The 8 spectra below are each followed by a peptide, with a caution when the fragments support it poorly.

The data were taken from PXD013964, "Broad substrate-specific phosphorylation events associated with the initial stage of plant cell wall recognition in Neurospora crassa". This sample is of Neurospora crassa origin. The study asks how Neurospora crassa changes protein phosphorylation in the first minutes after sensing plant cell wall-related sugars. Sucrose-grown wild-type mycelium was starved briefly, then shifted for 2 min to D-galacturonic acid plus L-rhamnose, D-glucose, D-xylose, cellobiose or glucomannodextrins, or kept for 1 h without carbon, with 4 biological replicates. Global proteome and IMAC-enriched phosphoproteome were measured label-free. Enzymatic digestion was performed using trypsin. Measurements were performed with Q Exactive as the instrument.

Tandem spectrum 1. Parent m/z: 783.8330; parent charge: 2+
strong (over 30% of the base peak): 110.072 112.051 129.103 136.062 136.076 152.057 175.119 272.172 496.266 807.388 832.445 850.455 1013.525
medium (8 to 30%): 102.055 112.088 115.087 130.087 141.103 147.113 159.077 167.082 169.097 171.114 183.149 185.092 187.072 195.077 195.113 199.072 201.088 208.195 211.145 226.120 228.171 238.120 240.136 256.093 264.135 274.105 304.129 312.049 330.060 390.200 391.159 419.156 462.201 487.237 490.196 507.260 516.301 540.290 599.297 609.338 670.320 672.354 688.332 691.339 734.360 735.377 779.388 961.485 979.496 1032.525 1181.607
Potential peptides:
* ADS[Phospho]YAEPGSLPSHR [0.98]
Intensity explained: 30%; Bonds covered: 5 of 13
Identified fragments:
850.46: y8
175.12: y1
832.45: y8-H2O
136.08: immonium Y
110.07: immonium H
496.27: y4
256.09: b3-H3PO4
419.16: b4-H3PO4
102.06: immonium E
979.50: y9
961.49: y9-H2O
490.20: b5-H3PO4
159.08: a2
187.07: b2
112.09: immonium R-NH3
1032.53: y10-H2O

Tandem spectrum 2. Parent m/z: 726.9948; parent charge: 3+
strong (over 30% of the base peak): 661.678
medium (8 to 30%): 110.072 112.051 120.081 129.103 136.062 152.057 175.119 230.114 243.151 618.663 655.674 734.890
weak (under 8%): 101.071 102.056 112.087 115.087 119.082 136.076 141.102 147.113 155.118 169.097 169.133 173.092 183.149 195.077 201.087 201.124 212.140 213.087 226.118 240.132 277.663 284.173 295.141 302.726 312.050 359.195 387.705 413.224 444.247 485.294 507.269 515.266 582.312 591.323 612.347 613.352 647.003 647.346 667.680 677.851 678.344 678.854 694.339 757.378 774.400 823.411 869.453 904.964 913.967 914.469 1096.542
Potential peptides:
* EGTARPVSATGS[Phospho]IGYS[Phospho]PGRR [0.45]
* EGTARPVSAT[Phospho]GSIGYS[Phospho]PGRR [0.30]
* EGTARPVS[Phospho]ATGSIGYS[Phospho]PGRR [0.10]
The doubt is over which residue is modified.
Identified fragments (first sequence):
243.15: y4++
175.12: y1
230.11: internal GTA
387.71: y7-H3PO4++
444.25: y8-H3PO4++
136.08: immonium Y
359.20: y6-H3PO4++
869.45: b9
277.66: y5-H3PO4++
1096.54: b12-H3PO4
774.40: y7-H3PO4
112.09: immonium R-NH3
485.29: y4
694.34: precursor-H3PO4+++
102.06: a1

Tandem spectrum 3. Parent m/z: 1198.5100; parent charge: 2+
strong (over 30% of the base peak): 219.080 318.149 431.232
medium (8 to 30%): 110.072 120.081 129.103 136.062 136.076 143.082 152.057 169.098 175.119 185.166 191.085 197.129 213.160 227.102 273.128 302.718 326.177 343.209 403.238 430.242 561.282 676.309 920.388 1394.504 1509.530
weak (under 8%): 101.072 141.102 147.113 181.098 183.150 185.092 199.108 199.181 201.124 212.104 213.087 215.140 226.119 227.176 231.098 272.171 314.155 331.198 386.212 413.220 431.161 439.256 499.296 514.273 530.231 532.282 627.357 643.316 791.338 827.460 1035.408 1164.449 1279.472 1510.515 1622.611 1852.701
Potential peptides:
* SMVILTEIDDDEDEDDMSPAR [0.99]
Intensity explained: 68%; Bonds covered: 16 of 20; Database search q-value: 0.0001
Identified fragments:
318.15: b3
219.08: b2
431.23: b4
343.21: y3
561.28: y5
175.12: y1
191.09: a2
430.24: y4
676.31: y6
1509.53: y13
169.10: internal PA
403.24: a4
1394.50: y12
213.16: internal VI
185.17: internal VI-CO
197.13: internal LT-H2O
227.18: internal IL
1622.61: y14
1164.45: y10
231.10: internal TE
1035.41: y9
413.22: b4-H2O
1279.47: y11
791.34: y7
215.14: internal LT
185.09: internal SP
627.36: b6-H2O
1852.70: y16
199.18: internal IL-CO
141.10: internal PA-CO
431.16: internal DMSP
213.09: internal TE-H2O

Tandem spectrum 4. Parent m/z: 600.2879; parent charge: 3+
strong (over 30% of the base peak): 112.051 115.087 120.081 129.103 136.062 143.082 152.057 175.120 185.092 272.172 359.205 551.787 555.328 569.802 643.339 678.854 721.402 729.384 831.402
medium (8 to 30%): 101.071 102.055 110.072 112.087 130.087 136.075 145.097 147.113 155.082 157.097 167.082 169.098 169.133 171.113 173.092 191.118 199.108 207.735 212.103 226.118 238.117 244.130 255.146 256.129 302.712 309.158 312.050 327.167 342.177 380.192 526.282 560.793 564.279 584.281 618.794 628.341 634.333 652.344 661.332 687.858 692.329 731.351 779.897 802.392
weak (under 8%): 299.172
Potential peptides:
* AATTAFSSSRPS[Phospho]PVPSR [0.95]
Intensity explained: 48%; Bonds covered: 7 of 16
Identified fragments:
643.34: y12-H3PO4++
175.12: y1
555.33: y5
678.85: y13-H3PO4++
115.09: a2
185.09: internal PS
359.21: y3
120.08: immonium F
569.80: y11-H3PO4++
143.08: b2
729.38: y14-H3PO4++
721.40: y7-H3PO4
226.12: b3-H2O
173.09: internal AT
342.18: y3-NH3
327.17: b4-H2O
157.10: internal PS-CO
112.09: immonium R-NH3
145.10: internal AT-CO
692.33: y12++
244.13: b3
167.08: internal PS-H2O
618.79: y11++
155.08: internal AT-H2O

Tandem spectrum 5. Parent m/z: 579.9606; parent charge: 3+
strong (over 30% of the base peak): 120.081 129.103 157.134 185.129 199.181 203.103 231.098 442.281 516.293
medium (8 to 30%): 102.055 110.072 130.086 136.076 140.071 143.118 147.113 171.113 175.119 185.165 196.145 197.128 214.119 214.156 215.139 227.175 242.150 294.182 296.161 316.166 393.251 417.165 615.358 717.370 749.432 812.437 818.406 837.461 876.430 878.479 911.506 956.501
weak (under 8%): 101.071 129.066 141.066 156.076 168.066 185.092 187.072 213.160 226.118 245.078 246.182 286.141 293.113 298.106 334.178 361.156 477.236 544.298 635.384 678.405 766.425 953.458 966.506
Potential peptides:
* IITEADEEAMNKVFK [0.99]
Intensity explained: 34%; Bonds covered: 8 of 14; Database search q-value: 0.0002
Identified fragments:
199.18: a2
129.10: y1-H2O
120.08: immonium F
147.11: y1
294.18: y2
197.13: y3++
227.18: b2
102.06: immonium E
130.09: y1-NH3
837.46: y7
393.25: y3
766.43: y6
635.38: y5
966.51: y8

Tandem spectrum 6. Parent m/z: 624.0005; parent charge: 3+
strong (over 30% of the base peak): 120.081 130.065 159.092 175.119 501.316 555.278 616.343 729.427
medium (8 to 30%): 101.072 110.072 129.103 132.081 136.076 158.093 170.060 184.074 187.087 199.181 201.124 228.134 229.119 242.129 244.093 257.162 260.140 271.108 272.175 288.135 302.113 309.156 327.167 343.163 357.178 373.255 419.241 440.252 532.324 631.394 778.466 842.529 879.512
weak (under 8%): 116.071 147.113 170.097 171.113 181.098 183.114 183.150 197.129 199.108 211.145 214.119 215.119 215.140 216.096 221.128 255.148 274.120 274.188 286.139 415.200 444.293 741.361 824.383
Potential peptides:
* WTPTQLDWIIDGAVVR [0.99]
Intensity explained: 63%; Bonds covered: 8 of 15; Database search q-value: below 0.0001
Identified fragments:
501.32: y5
159.09: immonium W
616.34: y6
729.43: y7
175.12: y1
555.28: internal PTQLD
327.17: internal PTQ
309.16: internal PTQ-H2O
201.12: internal LD-CO
357.18: internal QLD
244.09: internal DGA
257.16: y2-NH3
343.16: internal DGAV
440.25: internal PTQL
373.26: y3
101.07: immonium Q
229.12: internal LD
302.11: internal DW
288.14: b2
228.13: internal GAV
260.14: a2
158.09: y1-NH3
274.19: y2
741.36: internal PTQLDW
171.11: internal AV
444.29: y4
199.11: internal TP
415.20: internal LDW
274.12: internal DW-CO
286.14: internal IDG
181.10: internal TP-H2O

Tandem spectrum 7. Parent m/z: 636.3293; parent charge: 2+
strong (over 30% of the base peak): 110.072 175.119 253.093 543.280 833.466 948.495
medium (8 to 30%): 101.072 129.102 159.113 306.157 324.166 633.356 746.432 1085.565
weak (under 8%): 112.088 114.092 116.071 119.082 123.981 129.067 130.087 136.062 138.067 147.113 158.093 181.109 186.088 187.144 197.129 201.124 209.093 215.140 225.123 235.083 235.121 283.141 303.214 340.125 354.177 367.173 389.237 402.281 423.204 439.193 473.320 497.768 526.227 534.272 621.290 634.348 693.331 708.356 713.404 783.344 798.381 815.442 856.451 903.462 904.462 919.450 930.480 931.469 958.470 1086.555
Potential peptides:
* SVHDSLC[Carbamidomethyl]AVKR [0.99]
Intensity explained: 77%; Bonds covered: 9 of 10; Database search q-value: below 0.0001
Identified fragments:
110.07: immonium H
948.50: y8
833.47: y7
253.09: internal HD
543.28: y9++
175.12: y1
159.11: a2
306.16: b3-H2O
633.36: y5
324.17: b3
746.43: y6
439.19: b4
534.27: y9-H2O++
931.47: y8-NH3
473.32: y4
930.48: y8-H2O
303.21: y2
340.13: internal HDS
112.09: immonium R-NH3
402.28: y3
158.09: y1-NH3
526.23: b5
201.12: internal SL

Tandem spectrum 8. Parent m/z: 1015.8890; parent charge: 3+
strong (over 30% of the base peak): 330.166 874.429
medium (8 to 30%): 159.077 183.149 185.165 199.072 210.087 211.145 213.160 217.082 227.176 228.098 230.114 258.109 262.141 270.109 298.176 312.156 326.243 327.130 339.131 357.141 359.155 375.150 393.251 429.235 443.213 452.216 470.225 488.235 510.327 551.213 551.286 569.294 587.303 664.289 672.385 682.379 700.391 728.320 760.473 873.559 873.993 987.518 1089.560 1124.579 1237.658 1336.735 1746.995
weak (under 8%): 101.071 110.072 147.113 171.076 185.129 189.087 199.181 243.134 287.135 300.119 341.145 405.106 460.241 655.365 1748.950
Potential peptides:
* GTSELVILAADTQPLSIVLHIPLLC[Carbamidomethyl]EDK [0.99]
Intensity explained: 81%; Bonds covered: 15 of 27; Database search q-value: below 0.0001
Identified fragments:
874.43: y7
330.17: internal SEL
551.21: y4
470.23: b5-H2O
217.08: internal SE
1124.58: y9
569.29: b6-H2O
987.52: y8
873.99: y15++
488.24: b5
587.30: b6
1237.66: y10
213.16: internal LV
1747.00: y15
312.16: internal SEL-H2O
664.29: y5
357.14: b4-H2O
199.07: internal SE-H2O
1336.74: y11
375.15: b4
682.38: b7-H2O
211.15: internal PL
262.14: y2
700.39: b7
230.11: internal TQ
298.18: internal PLS
185.17: internal LV-CO
228.10: b3-H2O
159.08: b2
429.24: internal SELV
510.33: internal PLSIV
227.18: internal IL
359.16: internal AADT
326.24: internal LVI
183.15: internal PL-CO
258.11: internal AAD
189.09: internal TS
185.13: internal LA
460.24: a5
147.11: y1
171.08: internal TS-H2O
199.18: internal IL-CO
110.07: immonium H
405.11: internal C[Carbamidomethyl]ED
243.13: internal EL
101.07: immonium Q